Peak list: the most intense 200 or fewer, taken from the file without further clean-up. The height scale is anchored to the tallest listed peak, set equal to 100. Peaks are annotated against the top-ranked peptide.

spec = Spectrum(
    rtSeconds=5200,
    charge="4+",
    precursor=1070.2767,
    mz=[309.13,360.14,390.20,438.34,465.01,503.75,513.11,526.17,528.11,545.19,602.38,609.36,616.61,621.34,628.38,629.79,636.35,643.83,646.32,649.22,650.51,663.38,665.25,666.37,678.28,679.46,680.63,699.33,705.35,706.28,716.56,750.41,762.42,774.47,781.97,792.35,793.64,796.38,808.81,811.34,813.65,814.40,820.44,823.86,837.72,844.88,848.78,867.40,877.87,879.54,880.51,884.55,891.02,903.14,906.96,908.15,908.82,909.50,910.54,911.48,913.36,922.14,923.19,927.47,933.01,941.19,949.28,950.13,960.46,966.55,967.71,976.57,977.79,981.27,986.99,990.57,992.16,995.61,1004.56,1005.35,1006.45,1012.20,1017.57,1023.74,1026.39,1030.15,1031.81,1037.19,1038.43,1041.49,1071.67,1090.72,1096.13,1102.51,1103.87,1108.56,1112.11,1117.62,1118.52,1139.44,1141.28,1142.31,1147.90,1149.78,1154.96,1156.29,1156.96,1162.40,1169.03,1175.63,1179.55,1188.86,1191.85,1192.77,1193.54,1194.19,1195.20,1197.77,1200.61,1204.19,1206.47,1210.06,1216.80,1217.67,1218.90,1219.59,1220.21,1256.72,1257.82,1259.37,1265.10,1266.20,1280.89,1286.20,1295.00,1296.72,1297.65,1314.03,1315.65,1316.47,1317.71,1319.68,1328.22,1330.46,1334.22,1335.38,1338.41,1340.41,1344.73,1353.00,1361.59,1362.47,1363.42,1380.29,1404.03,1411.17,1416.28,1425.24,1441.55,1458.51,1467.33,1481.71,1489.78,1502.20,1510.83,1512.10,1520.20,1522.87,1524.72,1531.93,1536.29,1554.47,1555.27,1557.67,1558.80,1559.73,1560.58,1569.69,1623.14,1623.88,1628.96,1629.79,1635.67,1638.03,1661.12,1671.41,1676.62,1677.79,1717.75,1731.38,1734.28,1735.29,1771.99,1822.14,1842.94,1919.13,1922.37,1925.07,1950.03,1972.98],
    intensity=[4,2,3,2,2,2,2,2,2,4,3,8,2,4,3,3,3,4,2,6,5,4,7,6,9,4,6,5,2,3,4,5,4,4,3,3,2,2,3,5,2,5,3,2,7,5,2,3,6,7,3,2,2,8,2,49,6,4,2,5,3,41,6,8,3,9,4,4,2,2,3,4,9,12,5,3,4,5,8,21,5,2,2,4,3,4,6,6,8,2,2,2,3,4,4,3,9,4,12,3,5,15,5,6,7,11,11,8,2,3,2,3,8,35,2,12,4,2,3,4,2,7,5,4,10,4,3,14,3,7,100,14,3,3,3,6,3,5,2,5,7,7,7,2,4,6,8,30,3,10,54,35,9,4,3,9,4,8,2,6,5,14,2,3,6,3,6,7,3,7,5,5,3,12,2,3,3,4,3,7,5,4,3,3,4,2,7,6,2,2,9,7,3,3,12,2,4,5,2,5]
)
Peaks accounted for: 678.28 is y6; 679.46 is y6 isotope; 699.33 is b6; 814.40 is b7; 908.15 is y23^3+; 922.14 is y16^2+; 927.47 is b8; 941.19 is y24^3+; 1112.11 is y29-18^3+; 1194.19 is y31^3+; 1218.90 is b21^2+; 1265.10 is y33^3+; 1317.71 is y11; 1361.59 is y23^2+; 1411.17 is y24^2+; 1481.71 is b26^2+; 1557.67 is b14; 1558.80 is b14 isotope; 1559.73 is y13; 1560.58 is y13 isotope; 1842.94 is y16
ID: TC(cam)PKPDDLPFSTVVPLKTFYEPGEEITYSC(cam)KPGYVSR
Posterior probability: 0.99
Mods: carbamidomethylation on C2 and carbamidomethylation on C30
Calculated mass: 4277.0701 Da
Error: +1.8 ppm
Explained intensity: 29%
Protein: Beta-2-glycoprotein 1 (APOH, P02749)

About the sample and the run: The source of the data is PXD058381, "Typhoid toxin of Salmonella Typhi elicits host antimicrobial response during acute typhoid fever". The origin of the sample is Homo sapiens. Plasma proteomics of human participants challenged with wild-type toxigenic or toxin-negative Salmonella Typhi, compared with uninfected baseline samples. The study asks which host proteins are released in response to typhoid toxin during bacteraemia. Conditions of this sample: material: blood plasma, immunodepleted of 14 abundant proteins. The peptides result from digestion with trypsin. How were the spectra acquired? On LTQ Orbitrap Elite, using CID. Fragment tolerance: 0.5 m/z.